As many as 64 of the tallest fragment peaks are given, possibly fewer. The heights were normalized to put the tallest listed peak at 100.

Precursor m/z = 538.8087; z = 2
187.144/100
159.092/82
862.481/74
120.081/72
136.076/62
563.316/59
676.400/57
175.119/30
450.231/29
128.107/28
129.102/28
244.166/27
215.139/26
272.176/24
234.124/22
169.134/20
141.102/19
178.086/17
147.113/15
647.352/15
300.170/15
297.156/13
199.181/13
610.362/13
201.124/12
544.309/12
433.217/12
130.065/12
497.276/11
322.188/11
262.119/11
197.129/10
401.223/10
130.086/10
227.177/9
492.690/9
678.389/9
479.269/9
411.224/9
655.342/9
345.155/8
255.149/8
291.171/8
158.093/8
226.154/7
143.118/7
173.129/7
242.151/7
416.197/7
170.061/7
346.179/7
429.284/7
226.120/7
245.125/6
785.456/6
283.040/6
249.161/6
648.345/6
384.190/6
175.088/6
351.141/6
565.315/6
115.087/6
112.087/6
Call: TLWLLSTSR, probability 0.99
Chemical formula: C49H81N13O14
Monoisotopic mass: 1075.6026 Da
Error: +0.2 ppm
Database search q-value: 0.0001
From protein: STAS domain-containing protein (A0A8R2AME5)
Protein positions: 223-231
Taxon: Bombyx mori
Order not shown by the fragments: T1-L2, S6-S8
Peak annotations:
- 112.09: immonium R-NH3
- 158.09: y1-NH3
- 159.09: immonium W
- 173.13: int(LS-CO)
- 175.12: y1
- 187.14: a2
- 197.13: b2-H2O
- 199.18: int(LL-CO)
- 201.12: int(LS)
- 215.14: b2
- 227.18: int(LL)
- 245.13: y2-NH3
- 272.18: int(LW-CO)
- 300.17: int(LW)
- 401.22: b3
- 450.23: y4
- 563.32: y5
- 676.40: y6
- 862.48: y7

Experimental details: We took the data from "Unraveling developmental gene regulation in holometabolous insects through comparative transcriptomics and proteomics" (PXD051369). Organism(s): Bombyx mori. Sample details: material: whole animal; time: egg, freshly laid (white); stage: egg. Proteins were subjected to digestion with trypsin. Spectra were acquired by HCD fragmentation; the instrument was Orbitrap Exploris 480.